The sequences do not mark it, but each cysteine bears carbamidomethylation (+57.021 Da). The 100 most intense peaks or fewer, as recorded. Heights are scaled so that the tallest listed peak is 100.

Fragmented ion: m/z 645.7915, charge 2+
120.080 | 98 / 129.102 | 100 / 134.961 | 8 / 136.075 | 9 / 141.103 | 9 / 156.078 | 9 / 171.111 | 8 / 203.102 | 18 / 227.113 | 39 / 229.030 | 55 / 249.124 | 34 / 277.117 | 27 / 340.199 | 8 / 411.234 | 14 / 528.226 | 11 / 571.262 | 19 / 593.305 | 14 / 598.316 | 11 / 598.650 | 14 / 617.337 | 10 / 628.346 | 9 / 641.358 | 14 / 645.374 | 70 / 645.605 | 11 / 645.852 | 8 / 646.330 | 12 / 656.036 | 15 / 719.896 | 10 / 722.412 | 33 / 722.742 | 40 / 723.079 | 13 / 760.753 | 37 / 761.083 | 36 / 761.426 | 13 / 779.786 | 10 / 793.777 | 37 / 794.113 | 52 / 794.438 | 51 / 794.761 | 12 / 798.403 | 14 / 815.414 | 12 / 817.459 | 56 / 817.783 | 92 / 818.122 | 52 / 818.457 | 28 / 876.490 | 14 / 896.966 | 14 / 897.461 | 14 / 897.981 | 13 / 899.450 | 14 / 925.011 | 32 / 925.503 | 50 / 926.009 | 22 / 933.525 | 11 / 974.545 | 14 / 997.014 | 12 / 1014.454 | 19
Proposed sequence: FEDTNLCAIHA
Confidence: very strong
Mods: only the fixed ones | Molecular formula: C55H83N15O19S | Calculated mass: 1289.5710 Da | Precursor mass error: -2.0 ppm | Share of listed intensity explained: 19% | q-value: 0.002 | Measured neutral mass: 1289.568 Da | Termini: one end was not made by the enzyme | Residues whose order the peaks leave open: F1-E2, N5-L6, H10-A11
Ions assigned: 120.080 [imm. F], 227.113 [y2], 249.124 [a2], 277.117 [b2], 340.199 [y3], 411.234 [y4], 571.262 [y5], 798.403 [y7], 899.450 [y8], 1014.454 [y9]

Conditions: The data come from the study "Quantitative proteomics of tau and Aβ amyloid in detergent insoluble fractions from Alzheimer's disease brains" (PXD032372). Sampled organism(s): Homo sapiens. Sample details: material: frontal cortex; clinical group: Alzheimer's disease. Digestion protease: Lys-N. Measured on Orbitrap Eclipse (HCD).